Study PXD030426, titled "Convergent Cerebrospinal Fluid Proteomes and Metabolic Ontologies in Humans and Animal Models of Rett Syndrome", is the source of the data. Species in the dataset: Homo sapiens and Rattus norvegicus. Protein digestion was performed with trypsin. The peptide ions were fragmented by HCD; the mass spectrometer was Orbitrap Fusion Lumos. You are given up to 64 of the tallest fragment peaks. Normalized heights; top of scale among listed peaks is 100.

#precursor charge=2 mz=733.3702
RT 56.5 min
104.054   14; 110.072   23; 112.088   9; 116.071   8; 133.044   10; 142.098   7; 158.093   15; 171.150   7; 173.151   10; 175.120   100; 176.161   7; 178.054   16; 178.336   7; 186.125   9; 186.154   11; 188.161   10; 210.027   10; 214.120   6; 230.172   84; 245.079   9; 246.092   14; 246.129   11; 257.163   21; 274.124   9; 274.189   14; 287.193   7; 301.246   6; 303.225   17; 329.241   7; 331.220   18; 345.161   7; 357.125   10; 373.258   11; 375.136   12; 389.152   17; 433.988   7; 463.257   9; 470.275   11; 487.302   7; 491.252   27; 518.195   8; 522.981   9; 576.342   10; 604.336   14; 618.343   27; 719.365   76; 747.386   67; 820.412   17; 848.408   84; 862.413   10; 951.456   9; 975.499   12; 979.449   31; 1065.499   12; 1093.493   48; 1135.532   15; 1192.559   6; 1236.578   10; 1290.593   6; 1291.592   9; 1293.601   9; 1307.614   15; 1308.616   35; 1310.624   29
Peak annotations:
ion	m/z
y1 +R	175.120
y2 +V	274.189
y3 +V	373.258
y4 +N	487.302
y5 +M	618.343
y6 +E	747.386
y7 +D	862.413
y8 +L	975.499
y9 +C[+57.0215]	1135.532
b1 +[+229.1629]-T	331.220
b2 +C[+57.0215]	491.252
b3 +L	604.336
b4 +D	719.365
b5 +E	848.408
b6 +M	979.449
b7 +N	1093.493
b8 +V	1192.559
y1-NH3	158.093
y2-NH3	257.163
y4-NH3	470.275
a1	303.225
a2	463.257
a3	576.342
a5	820.412
a6	951.456
a7	1065.499
int NV-CO	186.125
int NV	214.120
int DE	245.079
int MN	246.092
int C[+57.0215]L-CO	246.129
int C[+57.0215]L	274.124
int MNV	345.161
int EMN-H2O	357.125
int EMN	375.136
int C[+57.0215]LD	389.152
int C[+57.0215]LDE	518.195
imm. M	104.054
imm. R-NH3	112.088
imm. C(cam)	133.044
tag ion	230.172
Likeliest peptide: [+229.1629]-TC[+57.0215]LDEMNVVR [0.99]
Chemical formula: C57[13C]4H105N16[15N]O20S2 | Cleavages seen: 9 of 9